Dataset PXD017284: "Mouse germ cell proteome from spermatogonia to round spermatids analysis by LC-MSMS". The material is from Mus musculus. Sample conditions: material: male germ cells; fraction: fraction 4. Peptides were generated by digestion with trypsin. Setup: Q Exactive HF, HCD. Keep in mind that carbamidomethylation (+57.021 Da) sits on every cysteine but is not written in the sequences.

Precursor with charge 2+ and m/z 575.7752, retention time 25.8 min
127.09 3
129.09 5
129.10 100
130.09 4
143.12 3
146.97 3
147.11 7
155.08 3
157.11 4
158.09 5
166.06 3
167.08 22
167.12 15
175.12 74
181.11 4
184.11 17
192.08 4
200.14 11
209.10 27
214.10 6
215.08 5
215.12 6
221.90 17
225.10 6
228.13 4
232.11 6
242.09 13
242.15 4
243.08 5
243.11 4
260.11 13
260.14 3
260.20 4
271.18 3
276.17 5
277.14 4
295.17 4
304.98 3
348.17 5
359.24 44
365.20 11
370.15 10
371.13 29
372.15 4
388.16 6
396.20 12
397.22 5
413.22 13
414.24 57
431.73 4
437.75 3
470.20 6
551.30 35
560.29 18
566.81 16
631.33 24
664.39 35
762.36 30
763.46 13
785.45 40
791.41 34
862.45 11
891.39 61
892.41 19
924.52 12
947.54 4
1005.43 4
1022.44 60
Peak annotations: {"y1-H2O": 157.11, "y1-NH3": 158.09, "y1": 175.12, "b2-NH3": 243.11, "b2": 260.14, "y2": 276.17, "b3-NH3": 372.15, "y3": 413.22, "y4": 560.29, "y5": 631.33, "y6": 762.36, "y8-NH3": 1005.43, "y8": 1022.44}
Shortlist:
1. KMEMAFHTR [secure, 99%]
Formula: C49H79N15O13S2; Mass error: -5.6 ppm; Cleavages seen: 8 of 8; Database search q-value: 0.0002; Protein match: Neurolysin, mitochondrial (Nln, Q91YP2); Organism: Mus musculus; Measured neutral mass: 1149.536 Da; Residues the ladder does not order: none
Probable co-eluting peptide: QMQVLHPAAR (2+, m/z 575.81): b2 260.11, b3 388.16, y4 414.24, y5 551.30, y6 664.39